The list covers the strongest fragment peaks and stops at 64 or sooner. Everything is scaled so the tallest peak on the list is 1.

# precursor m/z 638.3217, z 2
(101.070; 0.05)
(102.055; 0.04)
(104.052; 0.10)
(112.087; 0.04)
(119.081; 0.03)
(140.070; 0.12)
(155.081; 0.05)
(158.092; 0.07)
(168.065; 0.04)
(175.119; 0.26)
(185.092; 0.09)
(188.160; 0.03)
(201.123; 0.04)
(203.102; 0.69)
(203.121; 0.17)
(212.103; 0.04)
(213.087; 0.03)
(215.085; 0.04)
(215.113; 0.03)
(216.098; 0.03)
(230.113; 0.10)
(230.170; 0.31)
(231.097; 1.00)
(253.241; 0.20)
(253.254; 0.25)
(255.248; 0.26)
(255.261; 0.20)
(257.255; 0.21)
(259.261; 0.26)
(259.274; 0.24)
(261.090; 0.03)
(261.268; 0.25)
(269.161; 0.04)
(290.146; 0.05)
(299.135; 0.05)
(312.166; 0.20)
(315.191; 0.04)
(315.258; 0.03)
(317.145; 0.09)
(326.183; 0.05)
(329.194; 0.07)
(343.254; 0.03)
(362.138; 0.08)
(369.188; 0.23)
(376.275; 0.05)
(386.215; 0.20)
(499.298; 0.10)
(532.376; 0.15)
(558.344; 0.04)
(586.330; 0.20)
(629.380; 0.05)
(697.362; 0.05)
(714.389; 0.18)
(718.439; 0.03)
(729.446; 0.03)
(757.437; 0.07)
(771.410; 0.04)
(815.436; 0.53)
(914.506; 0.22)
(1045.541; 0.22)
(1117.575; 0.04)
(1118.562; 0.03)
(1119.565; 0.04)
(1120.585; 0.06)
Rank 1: TEMVTQSLGPGR
Estimated probability: 0.99
Other contenders: none in contention
Calculated mass: 1274.6289 Da | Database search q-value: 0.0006 | Organism: Mytilus galloprovincialis | Neutral mass: 1274.629 Da
Labelled peaks:
immonium Q: 101.070
immonium E: 102.055
immonium M: 104.052
immonium R-17: 112.087
internal-GP: 155.081
y1-17: 158.092
y1: 175.119
internal-VT: 201.123
a2: 203.102
internal-GPG: 212.103
b2-18: 213.087
y2-17: 215.113
internal-QS: 216.098
internal-TQ: 230.113
b2: 231.097
internal-EM: 261.090
internal-TQS-18: 299.135
y3-17: 312.166
internal-TQS: 317.145
y3: 329.194
b3: 362.138
y4-17: 369.188
y4: 386.215
y5: 499.298
y6: 586.330
y7-17: 697.362
y7: 714.389
y8: 815.436
y9: 914.506
y10: 1045.541

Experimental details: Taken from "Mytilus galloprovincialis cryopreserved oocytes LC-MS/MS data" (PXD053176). Sample source (organism): Mytilus galloprovincialis. Sample conditions: material: oocytes; multiplexed conditions: seawater control, DMSO 1.5 M, ethylene glycol 1.5 M, each cryoprotectant with flash freezing or monitored slow freezing; fraction: 1. Protease: trypsin. Tandem mass spectra were obtained on LTQ Orbitrap Elite.